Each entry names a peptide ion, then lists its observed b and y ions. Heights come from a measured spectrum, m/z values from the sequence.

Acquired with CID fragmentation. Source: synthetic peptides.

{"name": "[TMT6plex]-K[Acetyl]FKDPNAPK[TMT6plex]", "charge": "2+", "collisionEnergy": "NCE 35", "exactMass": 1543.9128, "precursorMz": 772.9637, "msms": {"376.276": [6, "y1"], "400.276": [1, "b1"], "473.328": [31, "y2"], "544.366": [6, "y3"], "585.329": [11, "b8 2+"], "658.409": [3, "y4"], "675.439": [7, "b3"], "755.461": [100, "y5"], "790.466": [84, "b4"], "870.488": [5, "y6"], "887.519": [1, "b5"], "1001.562": [5, "b6"], "1072.599": [15, "b7"]}}

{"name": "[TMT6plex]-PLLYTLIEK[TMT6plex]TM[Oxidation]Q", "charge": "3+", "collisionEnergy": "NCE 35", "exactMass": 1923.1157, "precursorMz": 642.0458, "msms": {"294.112": [8, "y2"], "327.223": [1, "b1"], "376.712": [5, "y4 2+"], "395.159": [19, "y3"], "441.234": [7, "y5 2+"], "497.776": [6, "y6 2+"], "553.391": [6, "b3"], "554.318": [9, "y7 2+"], "604.842": [11, "y8 2+"], "686.373": [2, "y9 2+"], "716.454": [3, "b4"], "742.915": [2, "y10 2+"], "752.417": [16, "y4"], "765.489": [100, "b9 2+"], "799.457": [6, "y11 2+"], "816.013": [56, "b10 2+"], "817.502": [17, "b5"], "881.460": [28, "y5"], "889.531": [66, "b11 2+"], "930.586": [19, "b6"], "994.544": [5, "y6"], "1043.670": [4, "b7"], "1172.713": [2, "b8"]}}

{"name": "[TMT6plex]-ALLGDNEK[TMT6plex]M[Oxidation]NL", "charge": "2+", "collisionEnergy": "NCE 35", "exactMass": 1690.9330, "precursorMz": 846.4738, "msms": {"301.207": [13, "b1"], "414.291": [20, "b2"], "527.375": [23, "b3"], "584.397": [10, "b4"], "650.387": [13, "b8 2+"], "699.424": [100, "b5"], "723.905": [10, "b9 2+"], "750.438": [10, "y4"], "780.926": [33, "b10 2+"], "942.509": [13, "b7"], "993.524": [53, "y6"], "1108.551": [7, "y7"], "1165.572": [20, "y8"], "1278.656": [10, "y9"], "1391.740": [3, "y10"]}}

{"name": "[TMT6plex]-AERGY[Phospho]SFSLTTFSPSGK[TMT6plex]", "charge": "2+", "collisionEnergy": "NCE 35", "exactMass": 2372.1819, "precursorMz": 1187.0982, "msms": {"376.276": [2, "y1"], "617.382": [2, "y4"], "704.414": [2, "y5"], "851.482": [100, "y6"], "952.530": [1, "y7"], "1053.578": [1, "y8"], "1120.503": [1, "b7"]}}

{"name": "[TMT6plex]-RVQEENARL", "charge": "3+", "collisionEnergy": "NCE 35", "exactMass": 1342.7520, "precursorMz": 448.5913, "msms": {"371.724": [67, "b4 2+"], "436.245": [67, "b5 2+"], "473.283": [67, "y4"], "493.267": [100, "b6 2+"], "528.785": [67, "b7 2+"], "602.326": [67, "y5"]}}

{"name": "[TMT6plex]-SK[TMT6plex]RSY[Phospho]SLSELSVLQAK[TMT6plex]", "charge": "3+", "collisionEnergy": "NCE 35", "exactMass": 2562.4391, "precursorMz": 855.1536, "msms": {"288.189": [2, "y3 2+"], "317.202": [1, "b1"], "344.731": [4, "y4 2+"], "376.276": [52, "y1"], "394.266": [7, "y5 2+"], "415.784": [5, "b3 2+"], "437.782": [2, "y6 2+"], "447.313": [43, "y2"], "459.300": [2, "b4 2+"], "575.371": [52, "y3"], "580.815": [3, "b5 2+"], "602.361": [3, "y9 2+"], "624.331": [4, "b6 2+"], "658.903": [5, "y10 2+"], "674.460": [7, "b2"], "680.873": [19, "b7 2+"], "688.456": [75, "y4"], "702.419": [5, "y11 2+"], "724.389": [11, "b8 2+"], "787.524": [25, "y5"], "788.910": [50, "b9 2+"], "823.934": [100, "y12 2+"], "830.561": [16, "b3"], "845.453": [55, "b10 2+"], "867.450": [5, "y13 2+"], "874.556": [36, "y6"], "888.969": [26, "b11 2+"], "917.593": [4, "b4"], "938.503": [44, "b12 2+"], "945.500": [15, "y14 2+"], "987.640": [21, "y7"], "995.045": [52, "b13 2+"], "1059.074": [79, "b14 2+"], "1094.593": [44, "b15 2+"], "1116.683": [11, "y8"], "1124.129": [6, "y15 2+"], "1160.623": [5, "b5"], "1203.715": [48, "y9"], "1316.799": [7, "y10"], "1360.739": [2, "b7"], "1689.898": [1, "b10"]}}